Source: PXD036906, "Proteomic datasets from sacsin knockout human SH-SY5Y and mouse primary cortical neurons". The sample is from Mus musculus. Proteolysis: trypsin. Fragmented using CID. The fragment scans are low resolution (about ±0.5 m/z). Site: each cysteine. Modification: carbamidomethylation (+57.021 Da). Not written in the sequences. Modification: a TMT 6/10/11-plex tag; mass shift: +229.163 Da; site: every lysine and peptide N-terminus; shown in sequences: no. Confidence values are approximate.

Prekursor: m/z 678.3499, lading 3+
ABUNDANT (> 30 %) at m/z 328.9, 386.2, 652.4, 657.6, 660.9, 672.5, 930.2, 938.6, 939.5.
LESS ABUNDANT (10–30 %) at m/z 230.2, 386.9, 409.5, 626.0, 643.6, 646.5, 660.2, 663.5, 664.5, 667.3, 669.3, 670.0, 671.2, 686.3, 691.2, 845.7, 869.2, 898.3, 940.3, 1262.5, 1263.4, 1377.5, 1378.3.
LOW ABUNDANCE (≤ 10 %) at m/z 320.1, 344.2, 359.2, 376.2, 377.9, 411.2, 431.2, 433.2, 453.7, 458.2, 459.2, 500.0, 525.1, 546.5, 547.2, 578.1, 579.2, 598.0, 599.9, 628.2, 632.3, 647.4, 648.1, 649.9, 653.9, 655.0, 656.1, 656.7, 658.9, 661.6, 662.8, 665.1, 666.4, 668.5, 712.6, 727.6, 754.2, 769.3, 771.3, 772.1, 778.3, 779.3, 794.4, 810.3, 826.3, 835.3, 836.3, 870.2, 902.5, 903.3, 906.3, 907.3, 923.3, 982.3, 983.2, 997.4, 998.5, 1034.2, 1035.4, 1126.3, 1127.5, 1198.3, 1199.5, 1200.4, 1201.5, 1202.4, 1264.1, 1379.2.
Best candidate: NFSLSGAQIDDNNPRR, 99%
Share of listed intensity explained: 34%
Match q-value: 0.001
Source protein: Dihydropyrimidinase-related protein 1 (Crmp1, P97427)
Organism: Mus musculus
Neutral mass: 2032.028 Da
Specificity: one end was not made by the enzyme
Ion assignments:
mz,ion
328.9,y5^2+
672.5,p-H2O^3+
930.2,b15^2+
386.2,y6^2+
845.7,y15^2+
1262.5,b10
1377.5,b11
1378.3,b11 M+1
691.2,b4
1263.4,b10 M+1
772.1,y14^2+
662.8,y12-H2O^2+
906.3,b7
411.2,y3-NH3
835.3,b6
778.3,b5
907.3,b7 M+1
344.2,b1
771.3,y6
599.9,y10^2+